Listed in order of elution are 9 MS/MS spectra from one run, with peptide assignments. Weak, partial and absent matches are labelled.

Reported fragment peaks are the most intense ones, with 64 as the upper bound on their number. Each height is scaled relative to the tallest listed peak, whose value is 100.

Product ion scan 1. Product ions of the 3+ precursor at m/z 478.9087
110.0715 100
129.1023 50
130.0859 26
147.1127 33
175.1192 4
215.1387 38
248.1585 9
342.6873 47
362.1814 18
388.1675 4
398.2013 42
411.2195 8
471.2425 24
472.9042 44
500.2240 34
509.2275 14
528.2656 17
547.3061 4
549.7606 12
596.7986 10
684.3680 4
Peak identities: 147.1127 -> y1 +K | 248.1585 -> y2 +T | 547.3061 -> y5 +EVA | 684.3680 -> y6 +H | 342.6873 -> y6++ | 411.2195 -> y7++ +H | 528.2656 -> y9++ +AY | 596.7986 -> y10++ +H | 398.2013 -> y10+++ | 509.2275 -> b8++ | 129.1023 -> y1-H2O | 130.0859 -> y1-NH3 | 362.1814 -> b3-H2O | 500.2240 -> b8-H2O++ | 549.7606 -> b9-H2O++ | 215.1387 -> a2 | 472.9042 -> precursor-H2O+++ | 110.0715 -> imm H
Matches: {"ELHAYHHEVATK": "99%"}
Modified residues: none
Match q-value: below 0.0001

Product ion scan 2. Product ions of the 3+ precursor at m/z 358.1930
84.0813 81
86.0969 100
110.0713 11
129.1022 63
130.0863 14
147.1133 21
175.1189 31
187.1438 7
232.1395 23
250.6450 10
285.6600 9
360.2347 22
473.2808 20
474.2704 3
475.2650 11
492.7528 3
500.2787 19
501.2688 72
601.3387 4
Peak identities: 175.1189 -> y1 +R | 232.1395 -> y2 +G | 360.2347 -> y3 +K | 475.2650 -> y4 +D | 501.2688 -> y8++ | 492.7528 -> y8-NH3++ | 84.0813 -> imm K-NH3
Matches: {"ASRPWDKGR": "99%"}
Modified residues: none
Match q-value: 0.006

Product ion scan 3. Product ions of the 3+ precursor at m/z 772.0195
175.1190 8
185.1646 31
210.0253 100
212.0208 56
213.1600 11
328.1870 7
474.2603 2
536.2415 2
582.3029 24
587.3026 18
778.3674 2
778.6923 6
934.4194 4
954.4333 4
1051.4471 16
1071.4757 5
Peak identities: 175.1190 -> y1 +R | 582.3029 -> y4 +PFY | 954.4333 -> y7 +DEQ | 1051.4471 -> y16++ | 213.1600 -> b2 +LV | 328.1870 -> b3 +D | 185.1646 -> a2
Matches: {"LVDIDHKESYC(+57.02)DEQPFYR": "90%"}
Modified residues: carbamidomethylation on C11
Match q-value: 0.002

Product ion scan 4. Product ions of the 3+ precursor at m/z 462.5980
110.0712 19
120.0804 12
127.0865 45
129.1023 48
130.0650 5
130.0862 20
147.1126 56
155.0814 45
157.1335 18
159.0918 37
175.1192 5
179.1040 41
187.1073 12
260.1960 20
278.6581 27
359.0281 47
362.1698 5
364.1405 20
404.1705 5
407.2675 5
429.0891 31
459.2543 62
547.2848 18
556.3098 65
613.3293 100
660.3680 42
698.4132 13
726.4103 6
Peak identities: 147.1126 -> y1 +K | 459.2543 -> y5 | 556.3098 -> y6 +P | 278.6581 -> y6++ | 613.3293 -> y7 +G | 726.4103 -> y8 +I | 547.2848 -> b5 | 660.3680 -> b6 +L | 129.1023 -> y1-H2O | 130.0862 -> y1-NH3 | 187.1073 -> y2-NH3 | 127.0865 -> int(GP-CO) | 155.0814 -> int(GP) | 362.1698 -> int(DFV) | 120.0804 -> imm F
Matches: {"GKDFVLIGPPGTGK": "90%"}
Modified residues: none
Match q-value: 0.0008

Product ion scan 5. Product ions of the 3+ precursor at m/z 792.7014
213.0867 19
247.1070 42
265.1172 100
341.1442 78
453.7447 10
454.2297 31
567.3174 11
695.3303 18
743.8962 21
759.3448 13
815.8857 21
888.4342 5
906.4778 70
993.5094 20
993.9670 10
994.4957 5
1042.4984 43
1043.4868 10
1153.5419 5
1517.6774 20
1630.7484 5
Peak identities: 906.4778 -> y7 | 453.7447 -> y7++ | 993.5094 -> y8 +S | 1153.5419 -> y9 +C(+57.02) | 1517.6774 -> y12 +SYN | 759.3448 -> y12++ | 1630.7484 -> y13 +L | 815.8857 -> y13++ | 993.9670 -> y16++ +DQI | 1042.4984 -> y17++ +P | 695.3303 -> y17+++ | 265.1172 -> a2 | 213.0867 -> int(PD) | 341.1442 -> int(PDQ) | 454.2297 -> int(PDQI)
Matches: {"EYPDQILSYNC(+57.02)SPSFNWKK": "45%", "EYPDQLLSYNC(+57.02)SPSFNWKK": "45%"}

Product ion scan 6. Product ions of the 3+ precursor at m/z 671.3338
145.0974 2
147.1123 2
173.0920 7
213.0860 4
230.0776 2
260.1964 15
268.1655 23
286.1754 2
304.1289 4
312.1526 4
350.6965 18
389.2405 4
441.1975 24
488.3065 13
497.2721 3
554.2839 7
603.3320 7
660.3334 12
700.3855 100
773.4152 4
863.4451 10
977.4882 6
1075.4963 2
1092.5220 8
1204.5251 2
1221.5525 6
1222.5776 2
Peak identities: 147.1123 -> y1 +K | 260.1964 -> y2 +I | 389.2405 -> y3 +E | 488.3065 -> y4 +V | 603.3320 -> y5 +D | 700.3855 -> y6 +P | 350.6965 -> y6++ | 863.4451 -> y7 +Y | 977.4882 -> y8 +N | 1092.5220 -> y9 +D | 1221.5525 -> y10 +E | 173.0920 -> b2 +AT | 286.1754 -> b3 +L | 1075.4963 -> y9-NH3 | 1204.5251 -> y10-NH3 | 268.1655 -> b3-H2O | 497.2721 -> b6-H2O | 660.3334 -> b7-H2O | 773.4152 -> b8-H2O | 145.0974 -> a2 | 213.0860 -> int(PD) | 230.0776 -> int(DN) | 312.1526 -> int(PDV) | 441.1975 -> int(PDVE) | 554.2839 -> int(PDVEI)
Matches: {"ATLAGTYLEDNYPDVEIK": "99%"}
Modified residues: none
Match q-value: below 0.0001

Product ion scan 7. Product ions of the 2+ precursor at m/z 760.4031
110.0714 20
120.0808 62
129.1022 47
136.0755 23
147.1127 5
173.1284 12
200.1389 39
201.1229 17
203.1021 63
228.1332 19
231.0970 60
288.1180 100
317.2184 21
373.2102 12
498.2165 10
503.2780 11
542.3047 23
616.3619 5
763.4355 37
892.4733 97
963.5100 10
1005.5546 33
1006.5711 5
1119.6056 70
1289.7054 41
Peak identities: 147.1127 -> y1 +K | 317.2184 -> y3 +GI | 503.2780 -> y5 +AD | 616.3619 -> y6 +L | 763.4355 -> y7 +F | 892.4733 -> y8 +E | 1005.5546 -> y9 +I | 1119.6056 -> y10 +N | 1289.7054 -> y12 +GL | 231.0970 -> b2 +TE | 288.1180 -> b3 +G | 129.1022 -> y1-H2O | 373.2102 -> y7-H2O++ | 498.2165 -> b5-NH3 | 203.1021 -> a2 | 200.1389 -> int(LN-CO) | 228.1332 -> int(LN) | 120.0808 -> imm F
Matches: {"TEGLNIEFLADGIK": "50%", "TEGLNIEFIADGIK": "50%"}

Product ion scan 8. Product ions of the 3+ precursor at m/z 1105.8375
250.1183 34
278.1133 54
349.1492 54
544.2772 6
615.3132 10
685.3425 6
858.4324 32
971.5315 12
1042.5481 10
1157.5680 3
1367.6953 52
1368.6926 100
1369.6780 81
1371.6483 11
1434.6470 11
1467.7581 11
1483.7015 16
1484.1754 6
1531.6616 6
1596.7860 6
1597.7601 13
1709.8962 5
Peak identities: 544.2772 -> y4 | 615.3132 -> y5 +A | 858.4324 -> y8 +GSV | 971.5315 -> y9 +I | 1042.5481 -> y10 +A | 1157.5680 -> y11 +D | 1369.6780 -> y13 +PD | 685.3425 -> y13++ | 1483.7015 -> y14 +N | 1597.7601 -> y15 +N | 278.1133 -> b2 +NY | 349.1492 -> b3 +A | 1531.6616 -> b14 | 250.1183 -> a2
Matches: {"NYAVDFDGDGHINIWNNPDDAIGSVASYFK selected as M+1": "80%", "NYAVDFDGDGHINIWNDPDDAIGSVASYFK": "5%"}

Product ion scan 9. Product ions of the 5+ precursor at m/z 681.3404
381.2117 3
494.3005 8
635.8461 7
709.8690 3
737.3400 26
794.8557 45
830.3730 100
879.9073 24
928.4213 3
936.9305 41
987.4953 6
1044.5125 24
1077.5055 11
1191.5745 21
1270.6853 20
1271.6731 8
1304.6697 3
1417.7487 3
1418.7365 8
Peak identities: 381.2117 -> y3 +YAK | 494.3005 -> y4 +L | 1077.5055 -> y9 | 737.3400 -> y13++ | 794.8557 -> y14++ +D | 830.3730 -> y15++ +A | 879.9073 -> y16++ +V | 936.9305 -> y17++ +N | 1270.6853 -> b12 | 635.8461 -> b12++ | 1417.7487 -> b13 +F | 928.4213 -> y17-NH3++
Matches: {"LLMDTLRAEGLGFLNVADSATHHEMADLYAK": "90%"}
Modified residues: none
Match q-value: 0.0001

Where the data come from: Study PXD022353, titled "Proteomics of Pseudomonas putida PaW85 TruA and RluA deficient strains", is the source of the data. Source species: Pseudomonas putida KT2440. The peptides result from digestion with trypsin. The experiment used LTQ Orbitrap XL as its mass spectrometer.